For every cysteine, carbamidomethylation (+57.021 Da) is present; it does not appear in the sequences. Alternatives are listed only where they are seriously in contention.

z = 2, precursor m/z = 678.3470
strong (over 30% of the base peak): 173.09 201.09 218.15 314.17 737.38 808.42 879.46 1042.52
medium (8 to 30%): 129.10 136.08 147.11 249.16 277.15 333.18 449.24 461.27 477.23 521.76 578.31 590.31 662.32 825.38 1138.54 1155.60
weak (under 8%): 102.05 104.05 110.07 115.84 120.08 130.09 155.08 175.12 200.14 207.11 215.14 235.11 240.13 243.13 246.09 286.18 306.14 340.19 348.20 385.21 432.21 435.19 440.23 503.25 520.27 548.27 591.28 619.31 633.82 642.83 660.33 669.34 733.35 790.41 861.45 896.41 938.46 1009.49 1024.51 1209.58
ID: AELYAAFEKDAK (confidence 0.99)
Modified residues: none
Chemical formula: C62H94N14O20
Theoretical neutral mass: 1354.6769 Da
Explained intensity: 89%
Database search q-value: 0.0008
Specificity: one end was not made by the enzyme
Order taken from the database: none
Matched peaks: 201.09 -> b2 | 879.46 -> y8 | 1042.52 -> y9 | 808.42 -> y7 | 314.17 -> b3 | 218.15 -> y2 | 737.38 -> y6 | 173.09 -> a2 | 578.31 -> y10^2+ | 1155.60 -> y10 | 1138.54 -> b10 | 136.08 -> Imm-Y | 129.10 -> y1-H2O | 521.76 -> y9^2+ | 249.16 -> internal-LY-CO | 147.11 -> y1 | 590.31 -> y5 | 461.27 -> y4 | 277.15 -> internal-LY | 477.23 -> b4 | 333.18 -> y3 | 449.24 -> a4 | 642.83 -> y11^2+ | 548.27 -> b5 | 130.09 -> y1-NH3 | 102.05 -> Imm-E | 440.23 -> y8^2+ | 235.11 -> internal-YA | 286.18 -> a3 | 619.31 -> b6 | 1209.58 -> b11 | 200.14 -> y2-H2O | 1024.51 -> y9-H2O | 861.45 -> y8-H2O | 669.34 -> prec-H2O^2+ | 503.25 -> b9-H2O^2+ | 306.14 -> internal-YAA | 633.82 -> y11-H2O^2+ | 790.41 -> y7-H2O | 215.14 -> internal-EL-CO | 207.11 -> internal-YA-CO | 120.08 -> Imm-F | 243.13 -> internal-EL

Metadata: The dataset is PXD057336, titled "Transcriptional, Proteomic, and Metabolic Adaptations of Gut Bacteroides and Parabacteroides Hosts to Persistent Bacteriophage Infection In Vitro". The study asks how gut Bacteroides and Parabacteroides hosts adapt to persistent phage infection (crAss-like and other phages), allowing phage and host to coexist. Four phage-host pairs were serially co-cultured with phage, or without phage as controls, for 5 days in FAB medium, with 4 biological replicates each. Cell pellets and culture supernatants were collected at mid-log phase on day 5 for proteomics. Proteins were proteolysed with trypsin. Peptides were fragmented with HCD and the spectra were recorded on Orbitrap Exploris 480.